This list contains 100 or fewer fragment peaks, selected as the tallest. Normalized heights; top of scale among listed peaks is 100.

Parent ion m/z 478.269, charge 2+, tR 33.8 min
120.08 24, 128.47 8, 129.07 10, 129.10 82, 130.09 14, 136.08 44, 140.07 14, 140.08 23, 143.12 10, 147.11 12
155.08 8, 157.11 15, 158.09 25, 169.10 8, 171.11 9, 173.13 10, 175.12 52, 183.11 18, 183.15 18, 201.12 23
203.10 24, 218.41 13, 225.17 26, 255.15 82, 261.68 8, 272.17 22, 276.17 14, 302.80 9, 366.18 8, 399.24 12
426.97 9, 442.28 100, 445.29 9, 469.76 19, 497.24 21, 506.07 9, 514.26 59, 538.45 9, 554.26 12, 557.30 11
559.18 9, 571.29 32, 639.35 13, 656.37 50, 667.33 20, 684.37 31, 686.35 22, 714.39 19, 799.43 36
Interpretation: RLEDGLPR
Confidence: 99%
Runners-up: none close
Molecular formula: C40H70N14O13
Calculated mass: 954.5247 Da
Intensity explained: 56%
Backbone bonds with an ion: 7 of 7
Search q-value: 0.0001
Neutral mass: 954.523 Da
Cleavage: one end was not made by the enzyme
Annotation: 175.12 y(1), 272.17 y(2), 442.28 y(4), 557.30 y(5), 686.35 y(6), 799.43 y(7), 399.24 b(3), 514.26 b(4), 571.29 b(5), 684.37 b(6), 157.11 y(1)-H2O, 158.09 y(1)-NH3, 255.15 y(2)-NH3, 497.24 b(4)-NH3, 554.26 b(5)-NH3, 667.33 b(6)-NH3, 656.37 a(6), 469.76 parent-NH3^2, 143.12 GL-CO internal, 171.11 GL internal

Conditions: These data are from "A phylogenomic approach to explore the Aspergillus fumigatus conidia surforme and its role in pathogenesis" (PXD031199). Sample conditions: material: conidial surface peptides (trypsin shaving); medium: potato dextrose agar. Cleaved with trypsin. Instrument | Q Exactive HF.